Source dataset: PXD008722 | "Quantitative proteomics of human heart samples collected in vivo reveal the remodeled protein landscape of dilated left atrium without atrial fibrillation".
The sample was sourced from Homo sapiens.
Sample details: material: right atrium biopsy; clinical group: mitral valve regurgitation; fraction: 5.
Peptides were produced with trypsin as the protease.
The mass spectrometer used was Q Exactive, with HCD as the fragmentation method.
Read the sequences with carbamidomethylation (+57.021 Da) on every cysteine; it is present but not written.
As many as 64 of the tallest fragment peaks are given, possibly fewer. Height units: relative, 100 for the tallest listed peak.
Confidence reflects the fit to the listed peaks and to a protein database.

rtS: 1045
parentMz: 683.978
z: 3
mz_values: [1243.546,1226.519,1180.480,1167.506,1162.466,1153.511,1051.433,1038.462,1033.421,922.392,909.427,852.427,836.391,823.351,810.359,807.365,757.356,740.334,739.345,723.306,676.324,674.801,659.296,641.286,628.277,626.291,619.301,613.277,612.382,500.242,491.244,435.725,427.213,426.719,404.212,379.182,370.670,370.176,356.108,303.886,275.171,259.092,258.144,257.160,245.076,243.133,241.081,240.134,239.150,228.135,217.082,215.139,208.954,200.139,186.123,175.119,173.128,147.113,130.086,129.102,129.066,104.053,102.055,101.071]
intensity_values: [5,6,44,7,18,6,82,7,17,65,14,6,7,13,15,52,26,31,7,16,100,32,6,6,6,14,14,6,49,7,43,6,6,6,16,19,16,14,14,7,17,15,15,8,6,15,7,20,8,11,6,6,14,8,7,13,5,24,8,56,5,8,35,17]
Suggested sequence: QKNSGQNLEEDMGQSEQK
Confidence in the match: 99%
Modified residues: none; Matched intensity: 80%; Bond coverage: 13 of 17; Measured neutral mass: 2048.912 Da; Order not shown by the fragments: N3-N7
What each peak is:
  676.324 y6
  1051.433 y9
  922.392 y8
  129.102 y1-H2O
  807.365 y7
  1180.480 y10
  491.244 y4
  102.055 imm. E
  740.334 b7-NH3
  757.356 b7
  147.113 y1
  240.134 b2-NH3
  379.182 b7 2+
  1162.466 y10-H2O
  1033.421 y9-H2O
  101.071 a1
  275.171 y2
  370.670 b7-NH3 2+
  404.212 y3
  258.144 y2-NH3
  259.092 internal EE
  243.133 internal LE
  619.301 y5
  626.291 b6-NH3
  370.176 b7-H2O 2+
  228.135 internal NL
  200.139 internal NL-CO
  130.086 y1-NH3
  257.160 b2
  239.150 b2-H2O
  104.053 imm. M
  241.081 internal EE-H2O
  500.242 b9 2+
  739.345 b7-H2O
  641.286 y17 3+
  427.213 b8-NH3 2+
  215.139 internal LE-CO
  1226.519 b11-NH3
  426.719 b8-H2O 2+
  852.427 b8-H2O
  435.725 b8 2+
  659.296 y6-NH3
  613.277 b11-H2O 2+
  245.076 internal ED
  217.082 internal SE
  1243.546 b11